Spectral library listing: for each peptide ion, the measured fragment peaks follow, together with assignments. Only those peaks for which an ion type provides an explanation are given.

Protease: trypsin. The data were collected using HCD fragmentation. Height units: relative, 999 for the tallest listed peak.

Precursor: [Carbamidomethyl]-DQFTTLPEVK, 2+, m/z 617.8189
145.060[999] a1+
472.274[907] y4+
301.112[814] b2+
246.180[591] y2+
86.096[512] imm L/I
120.080[486] imm F
227.101[471] int PE
129.101[406] y1-H2O+
326.169[292] int PEV
147.112[284] y1+
130.086[212] y1-NH3+
101.070[208] imm Q
787.451[184] y7+
283.102[162] b2-H2O+
215.138[153] int TL
934.519[139] y8+
248.138[136] int QF-CO
448.179[136] b3+
585.358[116] y5+
686.405[114] y6+
199.106[113] int PE-CO
228.169[97] y2-H2O+
273.118[93] a2+
231.112[75] int FT-H2O
357.212[70] y3-H2O+
102.054[56] imm E
197.127[53] int TL-H2O
284.083[47] b2-NH3+
183.148[45] int LP-CO
276.133[45] int QF
88.039[41] imm D
173.055[40] b1+
187.143[39] int TL-CO
249.121[36] int FT
454.264[35] y4-H2O+
211.143[33] int LP
201.122[33] int EV-CO
229.153[32] y2-NH3+
375.220[30] y3+
229.117[28] int EV
Confidence: good